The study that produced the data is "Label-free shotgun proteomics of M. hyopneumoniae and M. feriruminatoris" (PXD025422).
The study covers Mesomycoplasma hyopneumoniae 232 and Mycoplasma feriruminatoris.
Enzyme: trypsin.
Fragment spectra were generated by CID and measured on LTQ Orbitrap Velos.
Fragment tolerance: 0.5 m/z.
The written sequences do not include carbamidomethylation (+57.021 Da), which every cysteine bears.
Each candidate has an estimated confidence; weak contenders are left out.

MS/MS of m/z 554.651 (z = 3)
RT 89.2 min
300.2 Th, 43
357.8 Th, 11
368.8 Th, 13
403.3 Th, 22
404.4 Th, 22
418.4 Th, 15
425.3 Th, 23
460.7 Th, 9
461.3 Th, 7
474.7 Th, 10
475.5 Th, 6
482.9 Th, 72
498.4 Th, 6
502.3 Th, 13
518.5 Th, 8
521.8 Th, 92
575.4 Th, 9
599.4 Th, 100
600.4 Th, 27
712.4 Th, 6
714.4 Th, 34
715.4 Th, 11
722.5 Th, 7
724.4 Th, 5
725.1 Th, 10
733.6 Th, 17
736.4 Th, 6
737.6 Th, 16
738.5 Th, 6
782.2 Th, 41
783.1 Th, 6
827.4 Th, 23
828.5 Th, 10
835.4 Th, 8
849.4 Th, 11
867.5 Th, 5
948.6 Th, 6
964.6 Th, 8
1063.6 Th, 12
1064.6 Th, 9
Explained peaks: 300.2 [y5++], 357.8 [y6++], 403.3 [y3], 418.4 [b7++], 474.7 [b8++], 502.3 [y4], 521.8 [y13+++], 575.4 [b5], 599.4 [y5], 600.4 [y5 isotope], 714.4 [y6], 715.4 [y6 isotope], 722.5 [b6], 724.4 [y12-H2O++], 733.6 [y12++], 782.2 [y13++], 827.4 [y7], 828.5 [y7 isotope], 835.4 [b7], 948.6 [b8], 1063.6 [b9], 1064.6 [b9 isotope]
Peptide candidates:
  VPQLHFLLDPVVER (99%)
Chemical formula: C78H124N20O20 | Calculated monoisotopic mass: 1660.9301 Da | Bond coverage: 9 of 13 | Protein match: Ribosomal binding factor A (rbfA, Q5ZZV7) | Position in protein: 81-94 | Protein's organism: Mesomycoplasma hyopneumoniae | Order not fixed by the main ion series: Q3-H5, V12-R14